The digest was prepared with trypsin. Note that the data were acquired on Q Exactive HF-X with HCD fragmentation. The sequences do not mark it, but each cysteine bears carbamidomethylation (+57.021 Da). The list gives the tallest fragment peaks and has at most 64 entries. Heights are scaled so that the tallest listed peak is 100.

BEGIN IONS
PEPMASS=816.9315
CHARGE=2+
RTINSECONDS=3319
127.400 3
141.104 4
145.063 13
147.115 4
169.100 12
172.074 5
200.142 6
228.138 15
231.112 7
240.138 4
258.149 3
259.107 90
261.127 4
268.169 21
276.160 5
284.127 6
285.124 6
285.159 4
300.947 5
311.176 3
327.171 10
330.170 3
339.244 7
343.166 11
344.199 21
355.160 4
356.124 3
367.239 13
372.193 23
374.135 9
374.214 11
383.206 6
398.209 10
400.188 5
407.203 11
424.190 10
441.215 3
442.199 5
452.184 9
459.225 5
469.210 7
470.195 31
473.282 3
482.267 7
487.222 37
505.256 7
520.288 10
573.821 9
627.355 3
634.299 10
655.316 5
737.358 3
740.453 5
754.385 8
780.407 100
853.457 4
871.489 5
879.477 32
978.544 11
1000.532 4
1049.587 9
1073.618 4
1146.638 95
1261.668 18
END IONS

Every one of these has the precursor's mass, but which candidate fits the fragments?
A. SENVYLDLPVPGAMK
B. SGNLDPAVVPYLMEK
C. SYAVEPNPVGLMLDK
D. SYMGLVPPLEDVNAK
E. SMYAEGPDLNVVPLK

Option B. In terms of matched b and y ions, the counts are 1 for A, 18 for B, 1 for C, 1 for D and 1 for E.

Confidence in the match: 0.99
Assignments: 141.104 -> internal PA-CO | 145.063 -> b2 | 147.115 -> y1 | 169.100 -> internal PA | 172.074 -> internal GN | 200.142 -> internal NL-CO | 228.138 -> internal NL | 231.112 -> a3 | 258.149 -> y2-H2O | 259.107 -> b3 | 261.127 -> internal PY | 268.169 -> internal PAV | 276.160 -> y2 | 284.127 -> internal DPA | 285.159 -> internal GNL | 343.166 -> internal NLD | 344.199 -> a4 | 367.239 -> internal PAVV | 372.193 -> b4 | 374.214 -> internal PYL | 400.188 -> internal GNLD | 407.203 -> y3 | 459.225 -> a5 | 469.210 -> b5-H2O | 470.195 -> b5-NH3 | 473.282 -> internal VPYL | 487.222 -> b5 | 505.256 -> internal PYLM | 520.288 -> y4 | 573.821 -> y10^2 | 627.355 -> internal PAVVPY | 634.299 -> internal PYLME | 655.316 -> b7 | 737.358 -> b8-NH3 | 754.385 -> b8 | 780.407 -> y6 | 853.457 -> b9 | 879.477 -> y7 | 978.544 -> y8 | 1049.587 -> y9 | 1146.638 -> y10 | 1261.668 -> y11